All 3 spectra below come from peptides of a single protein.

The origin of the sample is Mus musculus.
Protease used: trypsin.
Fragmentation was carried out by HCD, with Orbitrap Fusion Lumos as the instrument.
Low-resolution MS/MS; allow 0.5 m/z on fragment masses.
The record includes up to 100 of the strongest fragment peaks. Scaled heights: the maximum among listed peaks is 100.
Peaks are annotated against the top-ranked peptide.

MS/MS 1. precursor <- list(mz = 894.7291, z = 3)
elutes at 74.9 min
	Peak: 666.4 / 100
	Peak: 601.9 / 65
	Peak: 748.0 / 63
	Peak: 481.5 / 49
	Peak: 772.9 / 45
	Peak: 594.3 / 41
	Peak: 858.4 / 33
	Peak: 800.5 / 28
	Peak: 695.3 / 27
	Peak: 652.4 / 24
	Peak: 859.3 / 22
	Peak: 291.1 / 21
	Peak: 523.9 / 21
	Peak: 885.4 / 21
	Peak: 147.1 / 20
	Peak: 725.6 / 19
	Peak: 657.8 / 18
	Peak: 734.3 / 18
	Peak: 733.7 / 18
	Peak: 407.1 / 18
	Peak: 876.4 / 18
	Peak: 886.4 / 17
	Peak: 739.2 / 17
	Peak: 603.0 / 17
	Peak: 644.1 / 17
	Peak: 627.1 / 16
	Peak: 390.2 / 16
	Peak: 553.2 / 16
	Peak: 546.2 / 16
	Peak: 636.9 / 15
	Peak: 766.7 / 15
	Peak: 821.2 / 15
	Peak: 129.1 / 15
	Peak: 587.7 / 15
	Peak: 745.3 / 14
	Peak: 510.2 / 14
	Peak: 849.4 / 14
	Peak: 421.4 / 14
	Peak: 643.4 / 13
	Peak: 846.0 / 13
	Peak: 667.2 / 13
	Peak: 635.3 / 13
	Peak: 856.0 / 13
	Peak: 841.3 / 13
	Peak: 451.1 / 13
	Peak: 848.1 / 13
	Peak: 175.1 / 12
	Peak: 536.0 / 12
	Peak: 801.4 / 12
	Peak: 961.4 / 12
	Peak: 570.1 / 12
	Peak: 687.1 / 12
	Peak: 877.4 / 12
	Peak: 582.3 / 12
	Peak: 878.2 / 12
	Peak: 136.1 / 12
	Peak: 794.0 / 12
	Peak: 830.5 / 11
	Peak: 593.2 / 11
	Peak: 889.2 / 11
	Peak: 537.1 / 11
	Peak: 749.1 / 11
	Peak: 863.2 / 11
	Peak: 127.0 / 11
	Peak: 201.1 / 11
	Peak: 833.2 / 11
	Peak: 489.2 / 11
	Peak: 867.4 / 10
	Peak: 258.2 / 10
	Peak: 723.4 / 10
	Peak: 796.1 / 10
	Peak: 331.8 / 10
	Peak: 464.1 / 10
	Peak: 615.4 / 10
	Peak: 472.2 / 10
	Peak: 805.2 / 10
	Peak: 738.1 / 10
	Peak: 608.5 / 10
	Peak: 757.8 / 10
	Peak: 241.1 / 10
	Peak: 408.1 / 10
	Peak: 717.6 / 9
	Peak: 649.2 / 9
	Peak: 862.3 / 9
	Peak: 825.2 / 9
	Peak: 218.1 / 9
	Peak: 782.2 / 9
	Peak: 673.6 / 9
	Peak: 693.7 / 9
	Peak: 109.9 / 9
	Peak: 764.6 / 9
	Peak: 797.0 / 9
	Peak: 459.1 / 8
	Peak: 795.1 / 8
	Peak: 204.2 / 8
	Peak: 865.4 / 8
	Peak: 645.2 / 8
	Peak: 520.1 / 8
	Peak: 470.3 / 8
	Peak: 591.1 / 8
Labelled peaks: {"147.1": "y1", "291.1": "y3", "594.3": "y6", "695.3": "y7", "858.4": "y8", "745.3": "b6", "961.4": "b8", "481.5": "b8^2", "601.9": "b10^2", "666.4": "b11^2", "748.0": "b12^2", "129.1": "y1-H2O", "489.2": "y5-H2O", "841.3": "y8-NH3", "136.1": "Imm-Y", "859.3": "y8 isotope"}
Putative peptide: INNHEHTDIQEYIGC[+57.0215]YTSDTSGK [0.99]

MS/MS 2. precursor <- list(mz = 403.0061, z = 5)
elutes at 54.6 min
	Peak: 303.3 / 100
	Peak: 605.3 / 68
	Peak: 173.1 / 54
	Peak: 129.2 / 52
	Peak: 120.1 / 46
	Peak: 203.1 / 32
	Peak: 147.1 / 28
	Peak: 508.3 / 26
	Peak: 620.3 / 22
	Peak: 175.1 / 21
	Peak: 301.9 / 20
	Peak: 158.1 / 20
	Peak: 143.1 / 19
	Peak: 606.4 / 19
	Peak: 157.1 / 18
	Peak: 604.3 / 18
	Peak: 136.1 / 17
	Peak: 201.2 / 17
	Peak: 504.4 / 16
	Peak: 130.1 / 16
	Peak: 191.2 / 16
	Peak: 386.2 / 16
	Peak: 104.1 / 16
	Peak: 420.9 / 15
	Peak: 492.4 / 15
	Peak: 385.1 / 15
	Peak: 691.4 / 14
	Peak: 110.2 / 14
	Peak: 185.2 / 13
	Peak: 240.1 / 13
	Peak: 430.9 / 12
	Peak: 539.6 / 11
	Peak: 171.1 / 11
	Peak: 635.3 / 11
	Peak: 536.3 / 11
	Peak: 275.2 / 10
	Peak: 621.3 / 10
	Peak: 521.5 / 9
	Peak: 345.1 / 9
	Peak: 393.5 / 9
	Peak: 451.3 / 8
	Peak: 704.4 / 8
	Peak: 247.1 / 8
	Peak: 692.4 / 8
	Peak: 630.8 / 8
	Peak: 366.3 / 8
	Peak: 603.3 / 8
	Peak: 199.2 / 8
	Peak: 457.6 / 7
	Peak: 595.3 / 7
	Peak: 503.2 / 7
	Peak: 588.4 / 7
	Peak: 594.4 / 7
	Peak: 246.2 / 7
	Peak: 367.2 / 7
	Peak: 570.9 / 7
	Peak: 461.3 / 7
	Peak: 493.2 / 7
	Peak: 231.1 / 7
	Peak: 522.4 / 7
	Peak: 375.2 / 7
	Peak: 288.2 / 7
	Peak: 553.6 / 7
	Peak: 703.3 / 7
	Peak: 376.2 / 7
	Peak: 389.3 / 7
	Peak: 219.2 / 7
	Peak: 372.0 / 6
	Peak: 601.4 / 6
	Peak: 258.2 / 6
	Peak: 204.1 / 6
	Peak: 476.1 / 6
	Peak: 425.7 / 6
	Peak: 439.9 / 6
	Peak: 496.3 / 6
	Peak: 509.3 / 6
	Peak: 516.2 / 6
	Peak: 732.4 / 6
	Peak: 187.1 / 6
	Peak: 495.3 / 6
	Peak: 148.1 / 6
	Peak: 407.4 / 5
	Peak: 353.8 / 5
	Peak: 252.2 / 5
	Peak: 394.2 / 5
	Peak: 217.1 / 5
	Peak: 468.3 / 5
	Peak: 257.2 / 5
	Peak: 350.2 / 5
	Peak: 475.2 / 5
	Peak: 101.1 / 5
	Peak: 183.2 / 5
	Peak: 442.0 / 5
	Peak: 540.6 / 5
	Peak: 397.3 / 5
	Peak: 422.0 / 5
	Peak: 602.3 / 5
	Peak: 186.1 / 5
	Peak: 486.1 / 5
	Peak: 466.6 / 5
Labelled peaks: {"147.1": "y1", "275.2": "y2", "503.2": "y4", "604.3": "y5", "231.1": "b2", "704.4": "b12^2", "129.2": "y1-H2O", "203.1": "a2", "104.1": "Imm-M", "110.2": "Imm-H", "120.1": "Imm-F"}
Putative peptide: MVAFNNHIDHEVTVEKK [0.99]

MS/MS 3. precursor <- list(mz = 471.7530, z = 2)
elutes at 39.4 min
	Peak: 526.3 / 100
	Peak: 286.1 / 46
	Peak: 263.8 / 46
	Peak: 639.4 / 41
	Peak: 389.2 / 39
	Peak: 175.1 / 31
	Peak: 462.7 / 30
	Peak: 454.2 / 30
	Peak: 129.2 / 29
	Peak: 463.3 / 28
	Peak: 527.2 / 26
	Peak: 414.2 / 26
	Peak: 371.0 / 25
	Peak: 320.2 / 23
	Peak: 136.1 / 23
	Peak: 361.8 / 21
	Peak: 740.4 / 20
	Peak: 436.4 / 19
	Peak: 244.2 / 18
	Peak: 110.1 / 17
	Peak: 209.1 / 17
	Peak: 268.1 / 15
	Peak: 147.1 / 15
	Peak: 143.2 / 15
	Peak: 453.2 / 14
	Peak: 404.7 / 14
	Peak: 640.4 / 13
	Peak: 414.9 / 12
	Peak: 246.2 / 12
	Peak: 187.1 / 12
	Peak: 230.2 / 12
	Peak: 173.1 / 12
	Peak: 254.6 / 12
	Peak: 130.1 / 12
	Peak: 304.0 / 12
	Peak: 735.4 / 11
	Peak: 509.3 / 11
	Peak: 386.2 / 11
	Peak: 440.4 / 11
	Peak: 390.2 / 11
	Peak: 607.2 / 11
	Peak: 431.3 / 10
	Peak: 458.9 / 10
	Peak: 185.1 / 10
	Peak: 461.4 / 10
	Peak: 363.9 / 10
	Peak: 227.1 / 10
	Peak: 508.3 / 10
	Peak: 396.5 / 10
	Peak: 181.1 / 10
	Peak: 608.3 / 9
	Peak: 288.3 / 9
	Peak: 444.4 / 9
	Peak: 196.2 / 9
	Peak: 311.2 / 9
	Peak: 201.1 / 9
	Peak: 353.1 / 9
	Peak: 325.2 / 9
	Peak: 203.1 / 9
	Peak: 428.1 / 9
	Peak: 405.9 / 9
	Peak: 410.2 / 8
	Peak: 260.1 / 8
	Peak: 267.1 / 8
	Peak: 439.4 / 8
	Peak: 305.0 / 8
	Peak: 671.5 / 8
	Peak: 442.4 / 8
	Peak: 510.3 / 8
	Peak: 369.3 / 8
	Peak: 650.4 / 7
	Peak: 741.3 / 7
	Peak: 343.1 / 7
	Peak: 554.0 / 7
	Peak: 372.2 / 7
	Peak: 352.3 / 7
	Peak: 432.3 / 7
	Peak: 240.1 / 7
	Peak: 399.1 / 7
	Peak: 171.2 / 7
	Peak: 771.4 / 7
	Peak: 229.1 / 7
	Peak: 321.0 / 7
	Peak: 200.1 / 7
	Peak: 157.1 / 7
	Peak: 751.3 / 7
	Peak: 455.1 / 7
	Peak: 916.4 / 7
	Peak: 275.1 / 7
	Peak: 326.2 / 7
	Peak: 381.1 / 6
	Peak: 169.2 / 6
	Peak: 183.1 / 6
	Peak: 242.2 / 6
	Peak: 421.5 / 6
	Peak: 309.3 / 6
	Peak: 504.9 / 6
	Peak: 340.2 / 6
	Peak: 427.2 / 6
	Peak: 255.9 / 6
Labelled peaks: {"175.1": "y1", "288.3": "y2", "389.2": "y3", "526.3": "y4", "263.8": "y4^2", "639.4": "y5", "320.2": "y5^2", "740.4": "y6", "414.2": "y7^2", "203.1": "b2", "304.0": "b3", "157.1": "y1-H2O", "509.3": "y4-NH3", "185.1": "b2-H2O", "286.1": "b3-H2O", "399.1": "b4-H2O", "462.7": "precursor-H2O^2", "110.1": "Imm-H", "390.2": "y3 isotope", "527.2": "y4 isotope", "640.4": "y5 isotope", "741.3": "y6 isotope"}
Putative peptide: DSTIHTLR [0.99]

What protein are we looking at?
Midasin (Mdn1, A2ANY6).